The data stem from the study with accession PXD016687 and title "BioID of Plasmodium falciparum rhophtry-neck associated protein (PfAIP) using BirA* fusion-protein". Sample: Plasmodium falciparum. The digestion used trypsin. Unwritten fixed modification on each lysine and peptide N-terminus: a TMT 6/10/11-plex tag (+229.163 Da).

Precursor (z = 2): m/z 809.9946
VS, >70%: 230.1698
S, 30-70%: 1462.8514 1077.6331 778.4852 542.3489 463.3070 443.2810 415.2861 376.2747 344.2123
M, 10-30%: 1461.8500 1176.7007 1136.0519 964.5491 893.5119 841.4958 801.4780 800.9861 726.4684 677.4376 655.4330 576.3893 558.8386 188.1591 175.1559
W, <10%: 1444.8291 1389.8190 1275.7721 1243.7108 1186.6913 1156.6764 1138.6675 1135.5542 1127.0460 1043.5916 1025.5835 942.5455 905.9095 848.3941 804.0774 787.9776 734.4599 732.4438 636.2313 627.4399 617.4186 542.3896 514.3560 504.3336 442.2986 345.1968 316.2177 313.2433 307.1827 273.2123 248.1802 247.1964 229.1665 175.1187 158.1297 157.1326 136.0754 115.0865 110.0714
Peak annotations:
  376.2747 y1
  463.3070 y2
  576.3893 y3
  677.4376 y4
  778.4852 y5
  893.5119 y6
  964.5491 y7
  1077.6331 y8
  1176.7007 y9
  1275.7721 y10
  344.2123 b1
  443.2810 b2
  542.3489 b3
  655.4330 b4
  726.4684 b5
  841.4958 b6
  942.5455 b7
  1043.5916 b8
  1156.6764 b9
  1243.7108 b10
  1025.5835 b8-H2O
  1138.6675 b9-H2O
  316.2177 a1
  415.2861 a2
  514.3560 a3
  627.4399 a4
  800.9861 p-H2O²⁺
  801.4780 p-NH3²⁺
  230.1698 tag ion
Ranked matches:
* NVVLADTTISK: 99%
Formula: C66[13C]8H129N15[15N]2O22
Cleavages seen: 10 of 10
Source protein: Protein DJ-1 (PF3D7_0627500, C6KTB1)
Protein positions: 51-61
Measured neutral mass: 1617.975 Da